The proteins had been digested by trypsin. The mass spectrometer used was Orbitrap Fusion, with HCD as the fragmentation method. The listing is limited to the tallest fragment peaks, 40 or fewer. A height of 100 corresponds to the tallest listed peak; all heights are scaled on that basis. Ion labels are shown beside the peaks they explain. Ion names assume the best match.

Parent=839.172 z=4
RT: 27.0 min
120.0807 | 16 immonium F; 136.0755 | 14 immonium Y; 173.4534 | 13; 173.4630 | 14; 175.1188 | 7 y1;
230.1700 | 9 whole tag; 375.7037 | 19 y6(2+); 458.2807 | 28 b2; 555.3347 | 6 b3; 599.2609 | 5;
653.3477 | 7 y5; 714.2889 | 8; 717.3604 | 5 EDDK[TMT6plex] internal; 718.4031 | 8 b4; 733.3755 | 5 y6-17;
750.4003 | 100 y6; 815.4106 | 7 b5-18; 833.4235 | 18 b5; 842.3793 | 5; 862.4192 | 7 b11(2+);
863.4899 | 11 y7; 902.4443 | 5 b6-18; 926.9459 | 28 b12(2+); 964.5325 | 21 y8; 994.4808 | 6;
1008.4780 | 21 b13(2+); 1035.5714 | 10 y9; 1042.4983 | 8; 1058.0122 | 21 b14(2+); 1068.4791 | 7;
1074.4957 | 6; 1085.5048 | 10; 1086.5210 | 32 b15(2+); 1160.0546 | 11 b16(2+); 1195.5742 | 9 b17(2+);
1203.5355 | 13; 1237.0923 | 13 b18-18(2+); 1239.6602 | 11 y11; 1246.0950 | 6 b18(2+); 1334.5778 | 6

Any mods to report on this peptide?
Yes, this peptide carries a TMT 6/10/11-plex tag on the N-terminus and a TMT 6/10/11-plex tag on K11.

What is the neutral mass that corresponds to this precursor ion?
Result 3352.659 Da; calc: (m/z − 1.00728) × 4.

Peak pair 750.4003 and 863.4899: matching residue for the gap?
Gap 113.0896: leucine or isoleucine (L/I), residue mass 113.0841.

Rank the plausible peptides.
{"[TMT6plex]-LDPYDSSEDDK[TMT6plex]EYVGFATLPNQVHR": "99%"}

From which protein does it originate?
Septin-4 (SEPTIN4, O43236), residues 112 to 136.

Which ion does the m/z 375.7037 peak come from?
Ion: y6(2+). m/z: 375.7037. Corresponds to the last 6 residues (PNQVHR), charge 2+.

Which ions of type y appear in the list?
y1, y5, y6, y7, y8, y9 and y11.